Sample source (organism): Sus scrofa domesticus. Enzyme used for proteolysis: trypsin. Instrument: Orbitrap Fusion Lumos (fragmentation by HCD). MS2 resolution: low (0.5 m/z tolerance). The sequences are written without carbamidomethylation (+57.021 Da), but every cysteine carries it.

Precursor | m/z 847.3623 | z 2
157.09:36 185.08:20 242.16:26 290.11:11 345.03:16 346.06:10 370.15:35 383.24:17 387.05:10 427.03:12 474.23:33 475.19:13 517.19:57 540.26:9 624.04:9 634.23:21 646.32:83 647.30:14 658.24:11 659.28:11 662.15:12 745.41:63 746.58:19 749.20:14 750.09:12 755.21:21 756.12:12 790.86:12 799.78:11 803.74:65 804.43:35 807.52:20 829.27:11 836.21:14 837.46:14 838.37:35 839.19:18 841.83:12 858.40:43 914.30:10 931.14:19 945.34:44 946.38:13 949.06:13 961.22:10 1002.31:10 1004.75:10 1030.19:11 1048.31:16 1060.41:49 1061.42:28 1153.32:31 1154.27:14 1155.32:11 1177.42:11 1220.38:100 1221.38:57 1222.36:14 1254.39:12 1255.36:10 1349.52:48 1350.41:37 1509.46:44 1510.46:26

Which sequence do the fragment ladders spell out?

Since the precursor at m/z 847.3623 has charge 2+, its neutral mass is 1692.710 Da.

The y ladder begins at 19.018 (water plus a proton) and is read from the C-terminus:
y? 242.16: +223.14 = an open gap
y? 370.15: +127.99 = K/Q
y? 517.19: +147.04 = F
y? 646.32: +129.13 = E
y? 745.41: +99.09 = V
y? 858.40: +112.99 = L/I
y? 945.34: +86.94 = S
y? 1060.41: +115.07 = D
y? 1220.38: +159.97 = C(+57.02)
y? 1349.52: +129.14 = E
Subtract the last y ion from the whole peptide (MH+): 344.20 = an open gap

b series from the N-terminal end, starting value H+ (1.007):
b? 345.03: +344.02 = an open gap
b? 474.23: +129.20 = E
b? 634.23: +160.00 = C(+57.02)
b? 749.20: +114.97 = D
b? 836.21: +87.01 = S
b? 1048.31: +212.10 = possibly D + P, or L/I + V (order not shown)
b? 1177.42: +129.11 = E

Sequence with mass gaps: <344.02>ECDSLVEF(K/Q)<223.14>. L stands for leucine or isoleucine, which have the same mass.

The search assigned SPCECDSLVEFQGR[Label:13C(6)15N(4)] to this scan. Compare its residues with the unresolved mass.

Gap 344.02 -> SPC[Carbamidomethyl] (344.115)
Gap 223.14 -> GR[Label:13C(6)15N(4)] (223.131)
The peptide's calculated mass is 1692.711 Da.

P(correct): 0.99
Marked peaks: 157.09 -> a2; 185.08 -> y1 or b2; 242.16 -> y2; 345.03 -> b3; 370.15 -> y3; 474.23 -> b4; 475.19 -> b4 13C; 517.19 -> y4; 634.23 -> b5; 646.32 -> y5; 647.30 -> y5 13C; 745.41 -> y6; 746.58 -> y6 13C; 749.20 -> b6; 755.21 -> y12^2+; 803.74 -> y13^2+; 836.21 -> b7; 838.37 -> precursor-H2O^2+; 858.40 -> y7; 931.14 -> b8-H2O; 945.34 -> y8; 946.38 -> y8 13C; 1048.31 -> b9; 1060.41 -> y9; 1061.42 -> y9 13C; 1177.42 -> b10; 1220.38 -> y10; 1221.38 -> y10 13C; 1349.52 -> y11; 1350.41 -> y11 13C; 1509.46 -> y12 or b13